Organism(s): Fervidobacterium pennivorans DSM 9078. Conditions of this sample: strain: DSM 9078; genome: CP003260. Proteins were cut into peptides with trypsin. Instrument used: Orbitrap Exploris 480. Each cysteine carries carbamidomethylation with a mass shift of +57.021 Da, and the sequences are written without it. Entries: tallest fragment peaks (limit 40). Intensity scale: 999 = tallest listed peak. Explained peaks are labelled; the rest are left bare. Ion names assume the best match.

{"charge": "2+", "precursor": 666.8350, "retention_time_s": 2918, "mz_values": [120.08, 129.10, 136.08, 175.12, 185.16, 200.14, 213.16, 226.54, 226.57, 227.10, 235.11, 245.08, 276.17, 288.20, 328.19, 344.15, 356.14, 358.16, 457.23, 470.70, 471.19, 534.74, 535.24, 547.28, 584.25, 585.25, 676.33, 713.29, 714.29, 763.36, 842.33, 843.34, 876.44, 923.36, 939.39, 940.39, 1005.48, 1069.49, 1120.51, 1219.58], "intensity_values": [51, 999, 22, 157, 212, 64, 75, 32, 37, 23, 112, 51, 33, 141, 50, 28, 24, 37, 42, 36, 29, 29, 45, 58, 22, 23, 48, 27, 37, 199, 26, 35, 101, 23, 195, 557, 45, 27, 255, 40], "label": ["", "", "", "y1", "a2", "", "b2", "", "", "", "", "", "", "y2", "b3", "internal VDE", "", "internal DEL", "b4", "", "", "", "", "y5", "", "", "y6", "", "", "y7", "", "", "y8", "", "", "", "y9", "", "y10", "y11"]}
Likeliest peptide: IVDELSEGSDLR
Chance of being right: 99%
Modifications: none; Formula: C55H93N15O23; Calculated monoisotopic mass: 1331.6569 Da; Explained intensity: 37%; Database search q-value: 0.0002; Species: Fervidobacterium pennivorans; Measured neutral mass: 1331.655 Da